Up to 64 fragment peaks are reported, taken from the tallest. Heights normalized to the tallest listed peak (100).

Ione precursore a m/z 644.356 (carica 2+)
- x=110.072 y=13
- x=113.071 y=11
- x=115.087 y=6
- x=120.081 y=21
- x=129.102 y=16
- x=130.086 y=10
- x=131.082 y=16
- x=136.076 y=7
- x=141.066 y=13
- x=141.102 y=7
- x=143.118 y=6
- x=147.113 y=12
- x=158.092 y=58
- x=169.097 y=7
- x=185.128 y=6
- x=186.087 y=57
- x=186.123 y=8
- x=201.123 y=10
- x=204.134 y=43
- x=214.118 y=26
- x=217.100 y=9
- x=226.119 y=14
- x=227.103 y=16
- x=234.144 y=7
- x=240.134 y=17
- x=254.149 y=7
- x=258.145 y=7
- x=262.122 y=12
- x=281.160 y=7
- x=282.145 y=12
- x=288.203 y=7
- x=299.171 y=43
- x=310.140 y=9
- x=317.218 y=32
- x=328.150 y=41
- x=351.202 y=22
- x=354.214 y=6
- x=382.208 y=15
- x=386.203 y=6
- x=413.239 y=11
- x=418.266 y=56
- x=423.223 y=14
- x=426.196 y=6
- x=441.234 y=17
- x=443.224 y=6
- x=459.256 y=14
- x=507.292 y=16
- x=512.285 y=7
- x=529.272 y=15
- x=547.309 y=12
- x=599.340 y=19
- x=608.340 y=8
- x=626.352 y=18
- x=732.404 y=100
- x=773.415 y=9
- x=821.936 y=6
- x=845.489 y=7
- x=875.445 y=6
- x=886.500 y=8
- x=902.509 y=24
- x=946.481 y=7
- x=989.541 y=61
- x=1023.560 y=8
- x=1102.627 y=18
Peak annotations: 147.113 = y1; 204.134 = y2; 351.202 = y3; 507.292 = y5; 732.404 = y7; 845.489 = y8; 902.509 = y9; 989.541 = y10; 1102.627 = y11; 186.087 = b2; 299.171 = b3; 386.203 = b4; 443.224 = b5; 129.102 = y1-18; 130.086 = y1-17; 186.123 = y2-18; 281.160 = b3-18; 282.145 = b3-17; 426.196 = b5-17; 158.092 = a2; 185.128 = internal-AL; 201.123 = internal-LS; 226.119 = internal-PQ; 240.134 = internal-LSG-18; 258.145 = internal-LSG; 382.208 = internal-PQGV; 120.081 = Imm-F
Sequence: NALSGLPQGVFGK, 0.99
PTMs: none | Elemental formula: C58H94N16O17 | Monoisotopic mass: 1286.6983 Da | Intensity explained: 56% | Backbone bonds with an ion: 9 of 12

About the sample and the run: Source species: Homo sapiens. Sample details: extract: depleted plasma, basic reversed-phase peptide fraction; fraction: 4. The technique used to fragment the peptides was HCD.